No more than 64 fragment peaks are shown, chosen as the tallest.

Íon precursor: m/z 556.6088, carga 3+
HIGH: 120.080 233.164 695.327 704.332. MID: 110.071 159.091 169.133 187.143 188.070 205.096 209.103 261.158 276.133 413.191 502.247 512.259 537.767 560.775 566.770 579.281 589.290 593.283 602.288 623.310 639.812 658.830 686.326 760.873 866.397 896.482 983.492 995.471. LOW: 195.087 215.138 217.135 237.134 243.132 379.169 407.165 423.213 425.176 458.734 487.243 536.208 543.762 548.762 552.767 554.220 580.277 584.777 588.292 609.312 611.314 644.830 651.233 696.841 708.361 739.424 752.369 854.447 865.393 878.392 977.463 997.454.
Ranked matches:
  FLETGHEDKVVHAW (near certain, 99%)
Modifications: none | Elemental formula: C77H110N20O22 | Calculated monoisotopic mass: 1666.8104 Da | Share of listed intensity explained: 66% | Precursor neutral mass: 1666.805 Da
Peaks accounted for: [(110.07, "imm H"), (120.08, "imm F"), (159.09, "imm W"), (195.09, "int GH"), (205.10, "y1+"), (209.10, "int HA"), (215.14, "int LE-CO"), (233.16, "a2+"), (237.13, "int VH"), (243.13, "int LE"), (261.16, "b2+"), (276.13, "y2+"), (413.19, "y3+"), (425.18, "int ETGH"), (512.26, "y4+"), (560.78, "y9++"), (580.28, "y10-H2O++"), (589.29, "y10++"), (639.81, "y11++"), (695.33, "y12-H2O++"), (696.84, "b12++"), (704.33, "y12++"), (739.42, "y6+"), (760.87, "y13++"), (854.45, "y7+"), (983.49, "y8+")]

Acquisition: Sample species: Homo sapiens. How were the ions fragmented? By HCD.